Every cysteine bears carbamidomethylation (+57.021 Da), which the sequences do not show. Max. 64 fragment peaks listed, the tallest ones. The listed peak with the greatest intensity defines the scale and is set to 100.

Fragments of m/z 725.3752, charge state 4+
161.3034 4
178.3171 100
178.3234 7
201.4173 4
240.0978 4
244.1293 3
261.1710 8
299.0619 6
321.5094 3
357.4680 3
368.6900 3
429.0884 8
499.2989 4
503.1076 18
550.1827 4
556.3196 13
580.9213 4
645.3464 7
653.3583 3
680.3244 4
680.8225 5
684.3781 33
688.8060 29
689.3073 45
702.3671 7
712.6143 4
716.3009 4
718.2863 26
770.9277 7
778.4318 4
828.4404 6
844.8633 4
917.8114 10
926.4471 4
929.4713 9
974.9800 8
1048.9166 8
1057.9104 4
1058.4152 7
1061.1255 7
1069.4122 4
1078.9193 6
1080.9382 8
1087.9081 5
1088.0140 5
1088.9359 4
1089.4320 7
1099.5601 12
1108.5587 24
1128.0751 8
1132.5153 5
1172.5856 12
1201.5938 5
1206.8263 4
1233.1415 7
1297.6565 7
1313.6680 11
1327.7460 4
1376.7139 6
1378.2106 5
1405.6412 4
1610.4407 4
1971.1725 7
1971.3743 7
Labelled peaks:
  926.4471 y16^2
  645.3464 z5
  702.3671 z6
  680.3244 z12^2
  974.9800 z17^2
  1108.5587 z20^2
  1172.5856 z21^2
  1313.6680 z24^2
  499.2989 c4
  556.3196 c5
  684.3781 c6
  770.9277 c14^2
  828.4404 c15^2
  929.4713 c17^2
  1099.5601 c20^2
  1128.0751 c21^2
  1233.1415 c23^2
  1297.6565 c24^2
  1376.7139 y25-18^2
  240.0978 b2-17
  680.8225 z12^2+i
First choice: QQKPGQAPVLVVYDDSDRPSGIPERF - very high
Mods: none
Formula: C128H200N36O41
Mass error: +1.6 ppm
Explained intensity: 32%
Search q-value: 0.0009
Species: Homo sapiens
Observed mass: 2897.472 Da

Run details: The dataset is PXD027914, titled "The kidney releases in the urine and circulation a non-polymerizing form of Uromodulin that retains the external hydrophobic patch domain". This one is from Homo sapiens. Digestion was done with chymotrypsin. Fragmentation = EThcD.